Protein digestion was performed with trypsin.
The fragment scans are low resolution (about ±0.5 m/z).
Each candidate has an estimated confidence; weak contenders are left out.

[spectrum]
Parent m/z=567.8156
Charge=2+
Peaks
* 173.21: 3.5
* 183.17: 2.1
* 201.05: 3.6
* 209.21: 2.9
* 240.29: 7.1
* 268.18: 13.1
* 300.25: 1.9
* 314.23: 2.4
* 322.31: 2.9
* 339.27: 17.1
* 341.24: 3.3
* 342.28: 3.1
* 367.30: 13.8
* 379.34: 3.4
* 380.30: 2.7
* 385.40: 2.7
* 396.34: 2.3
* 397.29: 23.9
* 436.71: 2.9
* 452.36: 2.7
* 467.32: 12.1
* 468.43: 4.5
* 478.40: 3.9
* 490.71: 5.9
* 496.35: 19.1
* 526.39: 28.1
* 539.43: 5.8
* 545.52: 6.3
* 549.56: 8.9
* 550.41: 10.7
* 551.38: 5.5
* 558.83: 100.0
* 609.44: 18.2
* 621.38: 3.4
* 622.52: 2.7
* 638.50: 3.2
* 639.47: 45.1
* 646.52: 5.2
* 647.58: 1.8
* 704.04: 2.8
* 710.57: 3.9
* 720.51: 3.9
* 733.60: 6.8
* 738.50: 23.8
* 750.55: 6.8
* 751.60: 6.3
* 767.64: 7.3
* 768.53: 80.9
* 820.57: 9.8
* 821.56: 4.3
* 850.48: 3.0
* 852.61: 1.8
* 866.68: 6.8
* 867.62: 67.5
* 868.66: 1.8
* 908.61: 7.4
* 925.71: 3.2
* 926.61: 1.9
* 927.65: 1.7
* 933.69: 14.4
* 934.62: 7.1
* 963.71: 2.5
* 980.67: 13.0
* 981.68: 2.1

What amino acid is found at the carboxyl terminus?
K = lysine.

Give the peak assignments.
397.29 → y3 +NQK(+8.01)
526.39 → y4 +E
639.47 → y5 +I
768.53 → y6 +E
867.62 → y7 +V
980.67 → y8 +I
539.43 → y9++ +P
268.18 → b3 +GPI
367.30 → b4 +V
496.35 → b5 +E
609.44 → b6 +I
738.50 → b7 +E
852.61 → b8 +N
379.34 → y3-H2O
621.38 → y5-H2O
750.55 → y6-H2O
850.48 → y7-NH3
478.40 → b5-H2O
720.51 → b7-H2O
240.29 → a3
339.27 → a4
558.83 → parent-H2O++
868.66 → y7 isotope
981.68 → y8 isotope

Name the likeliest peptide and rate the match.
GPIVEIENQK(+8.01) 99%

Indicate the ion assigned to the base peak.
m/z 558.83 is labelled parent-H2O++, which refers to the whole peptide after loss of water.